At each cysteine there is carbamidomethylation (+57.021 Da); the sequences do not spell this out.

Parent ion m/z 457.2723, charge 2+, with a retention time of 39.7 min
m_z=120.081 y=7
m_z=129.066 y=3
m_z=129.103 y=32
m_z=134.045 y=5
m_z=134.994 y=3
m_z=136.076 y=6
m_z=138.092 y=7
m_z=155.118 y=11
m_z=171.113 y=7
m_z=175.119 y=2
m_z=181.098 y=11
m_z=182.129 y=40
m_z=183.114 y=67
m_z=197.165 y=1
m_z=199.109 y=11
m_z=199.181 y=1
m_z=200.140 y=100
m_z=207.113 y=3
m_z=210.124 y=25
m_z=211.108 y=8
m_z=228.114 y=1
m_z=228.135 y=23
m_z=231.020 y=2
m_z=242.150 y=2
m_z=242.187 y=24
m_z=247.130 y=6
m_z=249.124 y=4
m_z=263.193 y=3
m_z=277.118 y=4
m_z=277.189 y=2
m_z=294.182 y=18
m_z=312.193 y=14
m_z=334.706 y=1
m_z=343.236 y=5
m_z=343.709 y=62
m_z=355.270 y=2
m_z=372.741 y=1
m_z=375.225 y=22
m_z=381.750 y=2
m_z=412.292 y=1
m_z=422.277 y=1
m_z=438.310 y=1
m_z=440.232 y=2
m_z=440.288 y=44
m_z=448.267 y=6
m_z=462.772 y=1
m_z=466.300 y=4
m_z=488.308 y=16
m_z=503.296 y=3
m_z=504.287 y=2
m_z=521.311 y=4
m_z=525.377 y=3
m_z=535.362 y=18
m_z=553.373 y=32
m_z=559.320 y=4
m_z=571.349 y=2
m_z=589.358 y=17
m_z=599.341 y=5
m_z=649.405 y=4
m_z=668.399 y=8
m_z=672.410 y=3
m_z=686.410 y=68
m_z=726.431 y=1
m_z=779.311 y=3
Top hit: QVPTLKID (99%)
Molecular formula: C41H72N10O13; Calculated mass: 912.5280 Da; Intensity explained: 68%; Bond coverage: 6 of 7; Source protein: Maleylacetoacetate isomerase (GSTZ1, O43708); Species: Homo sapiens; Measured neutral mass: 912.530 Da; Order not fixed by the main ion series: Q1-V2
Ions assigned: y1 at 134.045; internal-PT-CO at 171.113; internal-PT-H2O at 181.098; internal-PT at 199.109; a2 at 200.140; b2-H2O at 210.124; b2-NH3 at 211.108; b2 at 228.135; internal-LK at 242.187; y2 at 247.130; internal-PTL-H2O at 294.182; internal-PTL at 312.193; y6-H2O++ at 334.706; internal-TLK at 343.236; y6++ at 343.709; internal-LKI at 355.270; y3 at 375.225; b7-H2O++ at 381.750; internal-PTLK at 440.288; precursor-H2O++ at 448.267; y4 at 488.308; b5-H2O at 521.311; internal-PTLKI at 553.373; y5-H2O at 571.349; y5 at 589.358; b6-H2O at 649.405; y6-H2O at 668.399; y6 at 686.410

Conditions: The specimen is from Homo sapiens. Spectra were acquired by HCD fragmentation.